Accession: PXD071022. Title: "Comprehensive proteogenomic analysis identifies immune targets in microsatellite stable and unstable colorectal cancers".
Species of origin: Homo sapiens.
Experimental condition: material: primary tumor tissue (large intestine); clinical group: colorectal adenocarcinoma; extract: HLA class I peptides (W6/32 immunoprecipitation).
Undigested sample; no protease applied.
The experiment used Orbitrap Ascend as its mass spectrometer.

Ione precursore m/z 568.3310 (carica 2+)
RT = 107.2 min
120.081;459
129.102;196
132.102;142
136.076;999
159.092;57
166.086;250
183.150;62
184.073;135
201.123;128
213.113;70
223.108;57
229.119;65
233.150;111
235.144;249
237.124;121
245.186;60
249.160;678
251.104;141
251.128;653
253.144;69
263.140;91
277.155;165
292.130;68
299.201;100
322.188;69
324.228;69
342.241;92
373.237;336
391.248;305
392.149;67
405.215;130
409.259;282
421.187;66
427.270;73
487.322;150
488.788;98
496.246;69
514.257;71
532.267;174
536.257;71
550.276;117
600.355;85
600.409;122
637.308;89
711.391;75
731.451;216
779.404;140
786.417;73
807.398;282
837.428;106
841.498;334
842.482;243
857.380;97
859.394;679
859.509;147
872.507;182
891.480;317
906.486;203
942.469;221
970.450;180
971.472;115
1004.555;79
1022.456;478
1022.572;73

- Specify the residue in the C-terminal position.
  L/I, leucine or isoleucine.

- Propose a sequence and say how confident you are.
  IYQMLKNLL (confident, 99%)

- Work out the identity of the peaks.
  y(1) = 132.102 | Imm-Y = 136.076 | y(2) = 245.186 | a(2) = 249.160 | b(2) = 277.155 | b(3) = 405.215 | y(4) = 487.322 | b(4) = 536.257 | y(5) = 600.409 | y(6) = 731.451 | y(7)-NH3 = 842.482 | y(7) = 859.509 | b(7) = 891.480 | b(8) = 1004.555 | y(8) = 1022.572

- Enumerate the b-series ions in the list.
  b2, b3, b4, b7 and b8.

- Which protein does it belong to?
  Ubiquitin conjugation factor E4 A (UBE4A, Q14139), residues 381 to 389.

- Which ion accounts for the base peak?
  You are looking at Imm-Y at m/z 136.076, which corresponds to the immonium ion of tyrosine.